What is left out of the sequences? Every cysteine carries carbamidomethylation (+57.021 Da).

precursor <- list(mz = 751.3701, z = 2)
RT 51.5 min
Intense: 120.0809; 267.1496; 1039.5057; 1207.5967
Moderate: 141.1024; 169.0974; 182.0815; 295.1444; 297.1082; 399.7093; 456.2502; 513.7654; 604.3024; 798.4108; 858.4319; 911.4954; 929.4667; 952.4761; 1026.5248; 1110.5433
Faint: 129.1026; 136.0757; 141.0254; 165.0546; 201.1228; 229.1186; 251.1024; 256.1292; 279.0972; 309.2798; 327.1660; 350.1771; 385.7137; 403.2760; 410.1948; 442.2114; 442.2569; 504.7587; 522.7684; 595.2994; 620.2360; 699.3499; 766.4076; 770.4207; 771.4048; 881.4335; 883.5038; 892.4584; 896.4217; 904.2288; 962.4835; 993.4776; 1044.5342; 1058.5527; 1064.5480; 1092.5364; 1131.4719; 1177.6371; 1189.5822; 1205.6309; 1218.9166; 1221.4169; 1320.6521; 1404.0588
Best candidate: FFPASADRTVIDY
Confidence: 99%
Modifications: none | Molecular formula: C70H100N16O21 | Mass error: +0.5 ppm | Species: Homo sapiens | Residues the ladder does not order: R8-T9
Annotation: 120.08: Imm-F | 136.08: Imm-Y | 141.10: PA-CO internal | 169.10: PA internal | 182.08: y1 | 201.12: TV internal | 229.12: ID internal | 256.13: PAS internal | 267.15: a2 | 279.10: y2-H2O | 295.14: b2 | 297.11: y2 | 327.17: PASA internal | 410.19: y3 | 595.30: y11-H2O++ | 604.30: y11++ | 766.41: y6 | 881.43: y7 | 952.48: y8 | 993.48: b9 | 1039.51: y9 | 1064.55: a10 | 1092.54: b10 | 1110.54: y10 | 1177.64: a11 | 1189.58: y11-H2O | 1205.63: b11 | 1207.60: y11 | 1320.65: b12

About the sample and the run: organism=Homo sapiens. Which fragmentation method? HCD.